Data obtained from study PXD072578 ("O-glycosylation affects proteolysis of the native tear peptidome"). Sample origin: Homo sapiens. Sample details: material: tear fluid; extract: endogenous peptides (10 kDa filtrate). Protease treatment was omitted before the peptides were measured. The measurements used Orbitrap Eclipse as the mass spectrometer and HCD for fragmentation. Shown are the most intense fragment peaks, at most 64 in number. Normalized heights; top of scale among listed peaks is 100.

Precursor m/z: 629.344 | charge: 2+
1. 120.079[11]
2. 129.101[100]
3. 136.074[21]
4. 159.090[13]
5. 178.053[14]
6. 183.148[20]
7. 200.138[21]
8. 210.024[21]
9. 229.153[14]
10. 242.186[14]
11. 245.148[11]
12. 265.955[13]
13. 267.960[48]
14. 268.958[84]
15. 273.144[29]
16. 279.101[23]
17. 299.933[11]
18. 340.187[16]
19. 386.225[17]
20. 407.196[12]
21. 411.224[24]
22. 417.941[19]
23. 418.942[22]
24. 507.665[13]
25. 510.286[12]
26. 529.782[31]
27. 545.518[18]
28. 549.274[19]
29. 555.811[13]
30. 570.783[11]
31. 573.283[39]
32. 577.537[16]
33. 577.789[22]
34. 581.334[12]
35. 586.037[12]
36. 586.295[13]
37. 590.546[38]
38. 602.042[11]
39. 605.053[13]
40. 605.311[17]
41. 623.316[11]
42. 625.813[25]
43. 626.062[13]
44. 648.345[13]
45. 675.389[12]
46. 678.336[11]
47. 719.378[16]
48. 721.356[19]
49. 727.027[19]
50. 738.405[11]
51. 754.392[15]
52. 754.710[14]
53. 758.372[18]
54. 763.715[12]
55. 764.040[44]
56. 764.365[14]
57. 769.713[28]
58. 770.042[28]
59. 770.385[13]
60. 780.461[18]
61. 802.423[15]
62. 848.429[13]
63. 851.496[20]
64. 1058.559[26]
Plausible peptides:
1. KAPLEAVAAKME | confident
Mods: none
Bonds covered: 9 of 11
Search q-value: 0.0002
Protein match: Secretoglobin family 1D member 1 (SCGB1D1, O95968)
Position in protein: 50-61
Stretches of unproven order: K1-A2, P3-L4
Peak annotations: y10^2 = 529.782, y10 = 1058.559, y2 = 279.101, b2 = 200.138, b9 = 851.496, y5 = 549.274, b8 = 780.461, y7 = 719.378, y6 = 648.345, b11^2 = 555.811, y8 = 848.429, y3 = 407.196